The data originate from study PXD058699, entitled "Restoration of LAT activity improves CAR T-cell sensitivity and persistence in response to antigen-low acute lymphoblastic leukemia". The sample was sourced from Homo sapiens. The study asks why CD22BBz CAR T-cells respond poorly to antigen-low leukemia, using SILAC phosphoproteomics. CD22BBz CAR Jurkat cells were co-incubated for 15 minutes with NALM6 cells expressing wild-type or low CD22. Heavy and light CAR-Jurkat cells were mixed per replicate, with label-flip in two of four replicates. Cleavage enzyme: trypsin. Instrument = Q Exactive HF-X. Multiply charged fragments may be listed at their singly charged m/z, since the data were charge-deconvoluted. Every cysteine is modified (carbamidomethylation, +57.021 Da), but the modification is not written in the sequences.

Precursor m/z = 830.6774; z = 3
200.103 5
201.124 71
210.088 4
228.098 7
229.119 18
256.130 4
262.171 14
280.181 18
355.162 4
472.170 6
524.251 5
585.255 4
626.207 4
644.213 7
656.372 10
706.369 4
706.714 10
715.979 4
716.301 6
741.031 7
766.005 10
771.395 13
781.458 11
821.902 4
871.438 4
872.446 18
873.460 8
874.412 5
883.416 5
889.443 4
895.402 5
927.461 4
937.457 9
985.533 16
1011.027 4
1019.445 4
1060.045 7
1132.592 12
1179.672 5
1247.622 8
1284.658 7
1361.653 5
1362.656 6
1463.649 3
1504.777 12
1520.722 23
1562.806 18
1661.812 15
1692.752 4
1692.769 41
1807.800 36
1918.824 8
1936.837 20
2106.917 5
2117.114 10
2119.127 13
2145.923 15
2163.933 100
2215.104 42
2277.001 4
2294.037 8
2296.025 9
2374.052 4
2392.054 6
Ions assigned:
280.181,y2 +EK(+4.03)
524.251,y4 +ED
656.372,y5 +K(+4.03)
771.395,y6 +D
872.446,y7 +T
985.533,y8 +L
1132.592,y9 +F
1247.622,y10 +D
1362.656,y11 +D
1520.722,y13 +GT
1692.769,y15 +GD
1807.800,y16 +D
1936.837,y17 +E
1019.445,y18++ +T
229.119,b2 +DL
262.171,y2-H2O
895.402,y16-H2O++
1918.824,y17-H2O
2106.917,y19-H3PO4
2163.933,y20-H3PO4
2277.001,y21-H3PO4
355.162,b4-H3PO4
585.255,b6-H3PO4
201.124,a2
Suggested sequence: DLGS(+79.97)TEDGDGTDDFLTDK(+4.03)EDEK(+4.03)
Confidence in the match: 95%
Chemical formula: C97H141[2H]8N24O50P
Calculated monoisotopic mass: 2489.0094 Da
Precursor error: +0.4 ppm
Matched intensity: 59%
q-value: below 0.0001
Protein match: Surfeit locus protein 2 (SURF2, Q15527)
Taxon: Homo sapiens